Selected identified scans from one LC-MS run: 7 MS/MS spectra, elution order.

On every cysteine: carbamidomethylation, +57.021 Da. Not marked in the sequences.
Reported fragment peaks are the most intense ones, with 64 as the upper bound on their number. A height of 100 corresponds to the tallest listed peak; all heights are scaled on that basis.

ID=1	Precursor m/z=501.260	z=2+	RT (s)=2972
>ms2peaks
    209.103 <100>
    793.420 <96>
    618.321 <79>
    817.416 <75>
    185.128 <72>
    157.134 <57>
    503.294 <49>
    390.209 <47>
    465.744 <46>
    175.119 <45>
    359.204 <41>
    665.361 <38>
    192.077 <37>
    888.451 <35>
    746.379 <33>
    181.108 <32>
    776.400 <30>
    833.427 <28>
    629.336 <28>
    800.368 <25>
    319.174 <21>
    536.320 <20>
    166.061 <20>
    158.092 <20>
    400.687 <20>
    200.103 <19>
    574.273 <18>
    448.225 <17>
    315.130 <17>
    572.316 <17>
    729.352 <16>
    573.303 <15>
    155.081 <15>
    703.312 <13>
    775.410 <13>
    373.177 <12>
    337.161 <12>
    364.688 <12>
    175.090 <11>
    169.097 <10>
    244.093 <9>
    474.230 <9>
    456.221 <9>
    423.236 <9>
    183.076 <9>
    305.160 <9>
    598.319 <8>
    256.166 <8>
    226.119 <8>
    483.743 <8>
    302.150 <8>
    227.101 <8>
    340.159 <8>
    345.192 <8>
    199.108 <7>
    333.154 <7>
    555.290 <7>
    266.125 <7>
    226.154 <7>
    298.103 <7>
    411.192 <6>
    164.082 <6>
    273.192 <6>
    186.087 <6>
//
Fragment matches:
- y1, 175.119
- y3, 423.236
- y4, 536.320
- y5, 665.361
- y6, 793.420
- y7++, 465.744
- b2, 209.103
- b3, 337.161
- y1-NH3, 158.092
- y2-NH3, 305.160
- y6-H2O, 775.410
- y6-NH3, 776.400
- a2, 181.108
Proposed peptides: {"AHQELTFR": 0.99}
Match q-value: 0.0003
Apparently also in the isolation window: LAAQDIAGSR (2+, m/z 501.27): b2 185.128, b3 256.166, y3 319.174, y4 390.209, y5 503.294, y6 618.321, y7 746.379, y8 817.416, y9 888.451

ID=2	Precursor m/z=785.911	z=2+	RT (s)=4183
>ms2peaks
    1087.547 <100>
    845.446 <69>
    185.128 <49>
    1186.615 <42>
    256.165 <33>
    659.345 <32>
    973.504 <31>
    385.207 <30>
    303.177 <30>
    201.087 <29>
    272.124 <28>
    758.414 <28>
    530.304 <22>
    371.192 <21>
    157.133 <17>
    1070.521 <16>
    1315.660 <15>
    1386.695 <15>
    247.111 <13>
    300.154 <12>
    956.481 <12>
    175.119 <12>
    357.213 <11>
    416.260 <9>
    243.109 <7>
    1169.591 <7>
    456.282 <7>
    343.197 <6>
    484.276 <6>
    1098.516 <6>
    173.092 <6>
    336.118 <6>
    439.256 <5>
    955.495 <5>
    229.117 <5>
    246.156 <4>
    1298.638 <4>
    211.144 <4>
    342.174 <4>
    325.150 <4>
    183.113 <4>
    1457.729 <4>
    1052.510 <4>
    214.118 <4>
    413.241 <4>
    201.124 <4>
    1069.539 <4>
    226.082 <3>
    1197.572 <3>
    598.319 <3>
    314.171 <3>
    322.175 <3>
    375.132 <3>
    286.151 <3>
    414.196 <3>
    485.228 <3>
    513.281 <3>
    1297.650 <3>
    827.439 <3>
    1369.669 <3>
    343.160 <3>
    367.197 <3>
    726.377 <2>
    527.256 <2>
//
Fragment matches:
- y1, 175.119
- y2, 246.156
- y3, 303.177
- y4, 416.260
- y5, 530.304
- y6, 659.345
- y7, 758.414
- y8, 845.446
- y9, 973.504
- y10, 1087.547
- y11, 1186.615
- y12, 1315.660
- y13, 1386.695
- y14, 1457.729
- b2, 185.128
- b3, 256.165
- b4, 385.207
- b5, 484.276
- b6, 598.319
- b7, 726.377
- y3-NH3, 286.151
- y5-NH3, 513.281
- y8-H2O, 827.439
- y9-H2O, 955.495
- y9-NH3, 956.481
- y10-H2O, 1069.539
- y10-NH3, 1070.521
- y11-NH3, 1169.591
- y12-H2O, 1297.650
- y12-NH3, 1298.638
- y13-NH3, 1369.669
- b4-H2O, 367.197
- a2, 157.133
- a4, 357.213
- a5, 456.282
- internal AE-CO, 173.092
- internal AE, 201.087
- internal EV-CO, 201.124
- internal VN, 214.118
- internal EV, 229.117
- internal NQ, 243.109
- internal AAE, 272.124
- internal AEV, 300.154
- internal EVN-H2O, 325.150
- internal VNQ, 342.174
- internal EVN, 343.160
- internal AAEV, 371.192
- internal AEVN, 414.196
Proposed peptides: {"IAAEVNQSVENIGAR": 0.99}
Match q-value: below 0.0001

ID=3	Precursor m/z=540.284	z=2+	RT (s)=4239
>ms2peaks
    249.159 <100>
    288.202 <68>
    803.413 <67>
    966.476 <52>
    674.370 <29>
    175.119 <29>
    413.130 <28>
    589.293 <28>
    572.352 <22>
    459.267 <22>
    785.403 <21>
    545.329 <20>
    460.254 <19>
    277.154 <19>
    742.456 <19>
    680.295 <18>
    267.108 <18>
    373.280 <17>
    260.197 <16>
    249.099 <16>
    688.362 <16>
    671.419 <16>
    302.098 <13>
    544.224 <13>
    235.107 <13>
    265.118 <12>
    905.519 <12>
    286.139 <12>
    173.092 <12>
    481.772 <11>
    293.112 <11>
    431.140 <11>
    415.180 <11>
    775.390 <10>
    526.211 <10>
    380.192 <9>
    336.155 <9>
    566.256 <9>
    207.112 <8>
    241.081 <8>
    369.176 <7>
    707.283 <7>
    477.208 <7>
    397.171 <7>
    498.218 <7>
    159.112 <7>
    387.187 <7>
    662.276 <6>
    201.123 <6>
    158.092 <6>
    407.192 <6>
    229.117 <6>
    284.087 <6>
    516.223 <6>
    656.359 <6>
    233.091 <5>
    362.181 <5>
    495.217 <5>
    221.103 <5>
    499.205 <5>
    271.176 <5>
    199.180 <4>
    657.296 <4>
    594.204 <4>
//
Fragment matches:
- y2, 260.197
- y3, 373.280
- y5, 545.329
- y6, 674.370
- y7, 803.413
- y8, 966.476
- b2, 277.154
- b6, 707.283
- y6-H2O, 656.359
- y7-H2O, 785.403
- a2, 249.159
- internal EGD-H2O, 284.087
- internal GDL, 286.139
- internal EGD, 302.098
- internal EGDL, 415.180
- internal EEGD, 431.140
Proposed peptides: {"IYEEGDLIK": 0.99}
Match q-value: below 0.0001

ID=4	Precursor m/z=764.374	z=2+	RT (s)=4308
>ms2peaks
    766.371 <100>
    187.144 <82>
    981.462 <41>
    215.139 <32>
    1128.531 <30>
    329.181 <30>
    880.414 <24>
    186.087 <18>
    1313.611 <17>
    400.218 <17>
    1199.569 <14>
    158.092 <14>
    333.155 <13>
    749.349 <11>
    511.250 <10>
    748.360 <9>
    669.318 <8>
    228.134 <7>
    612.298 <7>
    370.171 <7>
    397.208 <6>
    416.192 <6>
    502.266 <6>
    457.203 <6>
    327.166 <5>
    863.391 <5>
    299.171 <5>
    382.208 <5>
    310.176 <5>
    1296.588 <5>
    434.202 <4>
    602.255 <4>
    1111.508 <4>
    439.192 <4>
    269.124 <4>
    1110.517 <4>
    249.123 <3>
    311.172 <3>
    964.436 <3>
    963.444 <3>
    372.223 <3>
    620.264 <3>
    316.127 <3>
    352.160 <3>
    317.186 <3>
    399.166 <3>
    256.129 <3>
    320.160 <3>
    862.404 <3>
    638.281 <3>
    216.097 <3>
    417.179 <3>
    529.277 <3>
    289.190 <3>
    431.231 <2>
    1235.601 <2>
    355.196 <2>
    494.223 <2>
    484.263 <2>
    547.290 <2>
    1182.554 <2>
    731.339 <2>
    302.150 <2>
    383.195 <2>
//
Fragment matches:
- y2, 310.176
- y3, 397.208
- y4, 511.250
- y5, 612.298
- y6, 669.318
- y7, 766.371
- y8, 880.414
- y9, 981.462
- y10, 1128.531
- y11, 1199.569
- y12, 1313.611
- b2, 215.139
- b3, 329.181
- b4, 400.218
- b5, 547.290
- y4-NH3, 494.223
- y7-H2O, 748.360
- y7-NH3, 749.349
- y8-H2O, 862.404
- y8-NH3, 863.391
- y9-H2O, 963.444
- y9-NH3, 964.436
- y10-H2O, 1110.517
- y10-NH3, 1111.508
- y12-NH3, 1296.588
- b3-H2O, 311.172
- b4-H2O, 382.208
- b4-NH3, 383.195
- b5-H2O, 529.277
- a2, 187.144
- a4, 372.223
- internal NA-CO, 158.092
- internal NA, 186.087
- internal TN, 216.097
- internal LN, 228.134
- internal FT, 249.123
- internal PGT, 256.129
- internal NPG, 269.124
- internal LNA, 299.171
- internal AFT-H2O, 302.150
- internal AFT, 320.160
- internal NAF, 333.155
- internal TNPG, 370.171
- internal NAFT, 434.202
- internal PGTNS, 457.203
- internal PGTNSY, 620.264
Proposed peptides: {"TLNAFTNPGTNSYK": 0.99}
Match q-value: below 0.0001

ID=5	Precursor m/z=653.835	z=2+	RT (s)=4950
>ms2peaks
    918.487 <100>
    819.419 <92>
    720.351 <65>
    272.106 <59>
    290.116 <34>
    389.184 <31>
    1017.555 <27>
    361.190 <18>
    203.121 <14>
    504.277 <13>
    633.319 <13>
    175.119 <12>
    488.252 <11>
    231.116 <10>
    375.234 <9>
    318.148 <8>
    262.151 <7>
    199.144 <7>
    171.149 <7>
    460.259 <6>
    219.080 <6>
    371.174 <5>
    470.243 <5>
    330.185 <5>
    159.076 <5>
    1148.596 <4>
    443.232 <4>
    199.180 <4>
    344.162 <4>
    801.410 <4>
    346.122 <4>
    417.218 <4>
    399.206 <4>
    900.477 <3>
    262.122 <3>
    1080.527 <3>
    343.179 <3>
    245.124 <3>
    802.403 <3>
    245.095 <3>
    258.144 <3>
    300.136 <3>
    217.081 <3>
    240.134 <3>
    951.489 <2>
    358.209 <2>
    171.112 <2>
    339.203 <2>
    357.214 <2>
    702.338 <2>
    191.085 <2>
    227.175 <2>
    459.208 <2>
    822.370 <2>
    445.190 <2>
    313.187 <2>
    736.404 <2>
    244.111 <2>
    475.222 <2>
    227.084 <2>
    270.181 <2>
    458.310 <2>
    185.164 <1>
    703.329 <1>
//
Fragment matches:
- y1, 175.119
- y2, 262.151
- y3, 375.234
- y4, 504.277
- y5, 633.319
- y6, 720.351
- y7, 819.419
- y8, 918.487
- y9, 1017.555
- y10, 1148.596
- b2, 159.076
- b3, 290.116
- b4, 389.184
- b5, 488.252
- y2-NH3, 245.124
- y3-NH3, 358.209
- y6-H2O, 702.338
- y6-NH3, 703.329
- y7-H2O, 801.410
- y8-H2O, 900.477
- b3-H2O, 272.106
- b4-H2O, 371.174
- b5-H2O, 470.243
- a3, 262.122
- a4, 361.190
- a5, 460.259
- internal VV-CO, 171.149
- internal SM-CO, 191.085
- internal VV, 199.144
- internal MV-CO, 203.121
- internal SE, 217.081
- internal SM, 219.080
- internal MV, 231.116
- internal SMV-H2O, 300.136
- internal SMV, 318.148
- internal MVV, 330.185
- internal SEE, 346.122
- internal SMVV, 417.218
- internal VSEE, 445.190
- internal SEEL, 459.208
Proposed peptides: {"ASMVVVSEELSR": 0.99}
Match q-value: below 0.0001

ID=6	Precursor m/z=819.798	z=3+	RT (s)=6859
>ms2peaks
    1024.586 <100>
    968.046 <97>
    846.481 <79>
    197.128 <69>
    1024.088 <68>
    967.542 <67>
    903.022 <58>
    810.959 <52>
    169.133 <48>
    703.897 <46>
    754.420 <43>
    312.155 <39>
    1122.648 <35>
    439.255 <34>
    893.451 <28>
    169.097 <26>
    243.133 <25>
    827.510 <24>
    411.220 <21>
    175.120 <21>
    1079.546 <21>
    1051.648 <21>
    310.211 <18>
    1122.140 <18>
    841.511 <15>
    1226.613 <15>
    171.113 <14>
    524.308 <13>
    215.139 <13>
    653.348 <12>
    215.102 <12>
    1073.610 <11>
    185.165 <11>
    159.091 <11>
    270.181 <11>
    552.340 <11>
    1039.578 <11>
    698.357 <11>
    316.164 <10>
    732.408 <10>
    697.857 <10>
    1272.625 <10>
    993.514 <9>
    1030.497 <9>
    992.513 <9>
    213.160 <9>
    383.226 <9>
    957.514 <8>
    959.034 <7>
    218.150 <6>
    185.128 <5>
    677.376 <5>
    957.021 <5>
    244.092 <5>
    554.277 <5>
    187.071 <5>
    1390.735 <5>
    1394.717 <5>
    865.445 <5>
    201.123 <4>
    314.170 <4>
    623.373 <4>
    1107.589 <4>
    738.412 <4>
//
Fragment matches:
- y1, 175.120
- y9, 827.510
- y11, 1039.578
- y14++, 703.897
- y15++, 754.420
- y16++, 810.959
- y17++, 846.481
- y18++, 903.022
- y19++, 967.542
- y20++, 1024.088
- y21++, 1073.610
- y22++, 1122.140
- b2, 215.102
- b3, 312.155
- b4, 411.220
- b5, 524.308
- b6, 653.348
- y19-NH3++, 959.034
- a4, 383.226
- internal PV-CO, 169.133
- internal LG, 171.113
- internal IA, 185.128
- internal VI-CO, 185.165
- internal DA, 187.071
- internal PV, 197.128
- internal VI, 213.160
- internal IT, 215.139
- internal LGV, 270.181
- internal PVI, 310.211
- internal EIA, 314.170
- internal PVIE, 439.255
- internal PVIEI, 552.340
- internal PVIEIA, 623.373
- y19++ isotope, 968.046
- y20++ isotope, 1024.586
- y22++ isotope, 1122.648
Proposed peptides: {"VDPVIEIAITPNRPDALGVAGIAR": 0.99}
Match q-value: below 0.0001
Apparently also in the isolation window: IEPAFSVSEFVQGAR (2+, m/z 818.92): b2 243.133, y6 677.376, y8 893.451, y9 992.513, y10 1079.546, y11 1226.613

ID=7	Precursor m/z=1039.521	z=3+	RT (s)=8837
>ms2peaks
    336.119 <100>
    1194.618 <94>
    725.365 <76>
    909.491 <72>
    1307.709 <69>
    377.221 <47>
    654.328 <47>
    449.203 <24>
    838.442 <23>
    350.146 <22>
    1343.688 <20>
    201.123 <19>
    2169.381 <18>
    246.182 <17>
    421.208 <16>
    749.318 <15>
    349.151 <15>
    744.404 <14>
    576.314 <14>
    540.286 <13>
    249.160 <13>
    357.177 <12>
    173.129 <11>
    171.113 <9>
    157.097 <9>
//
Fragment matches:
- y2, 246.182
- y3, 377.221
- y4, 540.286
- y5, 654.328
- y6, 725.365
- y7, 838.442
- y8, 909.491
- y11, 1194.618
- y12, 1307.709
- b3, 336.119
- b4, 449.203
- a4, 421.208
- internal GV, 157.097
- internal LG, 171.113
- internal LS-CO, 173.129
- internal LS, 201.123
- internal ANY, 349.151
- internal PHD, 350.146
- internal GVEA, 357.177
- internal PHDIL, 576.314
Proposed peptides: {"GDYIMDGNPAPHDILSILGVEALANYMVK": 0.90}
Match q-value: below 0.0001

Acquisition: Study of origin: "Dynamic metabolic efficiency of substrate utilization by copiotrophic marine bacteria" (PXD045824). The study's record names Alteromonas macleodii and Ruegeria pomeroyi DSS-3. Recorded for this sample: strain: DSS-3; material: cells; medium: acetate. Proteins were subjected to digestion with trypsin. Tandem mass spectra were obtained on Orbitrap Fusion.